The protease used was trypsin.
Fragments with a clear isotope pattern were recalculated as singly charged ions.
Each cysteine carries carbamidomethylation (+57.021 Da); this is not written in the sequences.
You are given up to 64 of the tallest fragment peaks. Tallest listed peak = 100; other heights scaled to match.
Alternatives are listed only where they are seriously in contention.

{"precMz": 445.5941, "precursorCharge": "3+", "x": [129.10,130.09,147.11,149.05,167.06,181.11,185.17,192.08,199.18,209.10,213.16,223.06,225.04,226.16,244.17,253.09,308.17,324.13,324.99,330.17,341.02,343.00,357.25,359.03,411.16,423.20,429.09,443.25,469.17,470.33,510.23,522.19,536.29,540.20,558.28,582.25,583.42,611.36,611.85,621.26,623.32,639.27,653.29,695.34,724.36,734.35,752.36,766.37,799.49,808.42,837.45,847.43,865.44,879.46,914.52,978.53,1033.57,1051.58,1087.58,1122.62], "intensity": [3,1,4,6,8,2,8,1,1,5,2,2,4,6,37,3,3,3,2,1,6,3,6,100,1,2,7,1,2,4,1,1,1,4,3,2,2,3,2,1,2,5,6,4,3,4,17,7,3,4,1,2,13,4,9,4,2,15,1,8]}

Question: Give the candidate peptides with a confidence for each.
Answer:
1) IVAHDSEILLPK | 99%

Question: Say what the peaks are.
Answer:
- 129.10: y1-H2O
- 130.09: y1-NH3
- 147.11: y1
- 185.17: a2
- 213.16: b2
- 226.16: y2-H2O
- 244.17: y2
- 308.17: VAH internal
- 324.13: AHD internal
- 330.17: SEI internal
- 357.25: y3
- 411.16: AHDS internal
- 423.20: VAHD internal
- 443.25: SEIL internal
- 469.17: HDSE internal
- 470.33: y4
- 536.29: b5
- 583.42: y5
- 623.32: b6
- 724.36: a7
- 734.35: b7-H2O
- 752.36: b7
- 799.49: y7
- 837.45: a8
- 847.43: b8-H2O
- 865.44: b8
- 914.52: y8
- 978.53: b9
- 1033.57: y9-H2O
- 1051.58: y9
- 1122.62: y10

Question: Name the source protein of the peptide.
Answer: Uncharacterized protein LOC113508006 isoform X1 (LOC113508006, A0A7E5X249, Trichoplusia ni), residues 8 to 19.